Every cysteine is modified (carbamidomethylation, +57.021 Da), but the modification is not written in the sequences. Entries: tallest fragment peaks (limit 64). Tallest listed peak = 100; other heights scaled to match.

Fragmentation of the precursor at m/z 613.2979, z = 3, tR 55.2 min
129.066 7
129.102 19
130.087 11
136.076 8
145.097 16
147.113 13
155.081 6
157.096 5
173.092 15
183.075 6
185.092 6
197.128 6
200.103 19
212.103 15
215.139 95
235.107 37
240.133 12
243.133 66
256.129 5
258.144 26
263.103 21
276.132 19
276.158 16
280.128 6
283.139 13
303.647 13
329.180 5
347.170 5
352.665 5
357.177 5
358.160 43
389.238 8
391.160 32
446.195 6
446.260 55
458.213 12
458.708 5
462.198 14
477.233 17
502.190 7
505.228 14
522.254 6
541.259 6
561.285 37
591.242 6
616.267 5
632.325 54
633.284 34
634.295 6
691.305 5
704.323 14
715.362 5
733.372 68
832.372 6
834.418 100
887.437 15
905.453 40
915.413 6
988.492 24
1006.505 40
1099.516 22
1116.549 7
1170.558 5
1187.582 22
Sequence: LEDFQAQTATTADGIEK
Estimated probability: 99%
Runners-up: none in contention
Modified residues: none
Monoisotopic mass: 1836.8741 Da
Mass error: -1.2 ppm
Bond coverage: 15 of 16
From protein: Phosphoglucomutase (IGS65_002860, A0AAX1K4R5)
Location: 495-511
Organism: Streptococcus mutans
Observed mass: 1836.872 Da
Residues whose order the peaks leave open: L1-E2
Fragment matches:
mz,ion
129.102,y1-H2O
130.087,y1-NH3
145.097,internal-TA-CO
147.113,y1
155.081,internal-TA-H2O
173.092,internal-TA
200.103,internal-QA
215.139,a2
235.107,internal-DF-CO
243.133,b2
258.144,y2-H2O
263.103,internal-DF
276.132,internal-FQ
276.158,y2
347.170,internal-FQA
357.177,internal-ADGI
358.160,b3
389.238,y3
391.160,internal-DFQ
446.260,y4
462.198,internal-DFQA
477.233,a4
505.228,b4
561.285,y5
632.325,y6
633.284,b5
704.323,b6
715.362,y7-H2O
733.372,y7
834.418,y8
887.437,y9-H2O
905.453,y9
915.413,b8-H2O
988.492,y10-H2O
1006.505,y10
1116.549,y11-H2O
1187.582,y12-H2O

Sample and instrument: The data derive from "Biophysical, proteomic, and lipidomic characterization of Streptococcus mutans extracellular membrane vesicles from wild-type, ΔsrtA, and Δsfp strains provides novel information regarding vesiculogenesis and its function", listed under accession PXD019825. The biological source of the sample is Streptococcus mutans serotype C. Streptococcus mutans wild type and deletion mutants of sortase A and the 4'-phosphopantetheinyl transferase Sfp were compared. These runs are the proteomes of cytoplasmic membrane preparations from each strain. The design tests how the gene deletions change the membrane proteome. Proteins were cut into peptides with trypsin. Instrument: Q Exactive HF.